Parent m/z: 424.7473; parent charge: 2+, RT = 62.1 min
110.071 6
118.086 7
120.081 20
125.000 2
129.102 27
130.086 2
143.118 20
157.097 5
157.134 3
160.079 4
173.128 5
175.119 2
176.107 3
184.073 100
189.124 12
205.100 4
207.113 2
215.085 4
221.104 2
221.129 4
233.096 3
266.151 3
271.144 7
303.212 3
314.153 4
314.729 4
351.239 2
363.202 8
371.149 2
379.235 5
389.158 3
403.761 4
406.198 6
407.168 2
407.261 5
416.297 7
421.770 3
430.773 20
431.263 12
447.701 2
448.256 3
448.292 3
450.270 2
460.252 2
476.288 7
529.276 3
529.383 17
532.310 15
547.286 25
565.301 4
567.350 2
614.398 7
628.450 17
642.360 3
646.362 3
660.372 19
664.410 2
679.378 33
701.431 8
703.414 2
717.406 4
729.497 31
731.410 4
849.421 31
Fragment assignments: y1 = 118.086; a2 = 157.097; y2 = 189.124; b6-H2O = 529.276; b6 = 547.286; y6 = 567.350; b7-H2O = 642.360; b7 = 660.372; y7 = 664.410; a8 = 703.414; b8 = 731.410
Peptide call: SPPPPAIAV (confidence 0.90)
Modifications: none; Theoretical neutral mass: 847.4804 Da; Mass error: -0.4 ppm; Intensity explained: 14%; Bond coverage: 5 of 8; Protein: Probable E3 ubiquitin-protein ligase HERC1 (HERC1, Q15751); Taxon: Homo sapiens; Observed mass: 847.480 Da

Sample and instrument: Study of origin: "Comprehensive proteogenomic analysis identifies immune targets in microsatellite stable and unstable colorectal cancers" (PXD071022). The material is from Homo sapiens. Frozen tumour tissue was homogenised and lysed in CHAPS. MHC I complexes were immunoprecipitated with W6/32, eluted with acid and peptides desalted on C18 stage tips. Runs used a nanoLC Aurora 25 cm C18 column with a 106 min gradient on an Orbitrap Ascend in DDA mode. Conditions of this sample: material: primary tumor tissue (colon); clinical group: gastrointestinal stromal tumor; extract: HLA class I peptides (W6/32 immunoprecipitation). Sample preparation did not include digestion with a protease. Instrument | Orbitrap Ascend.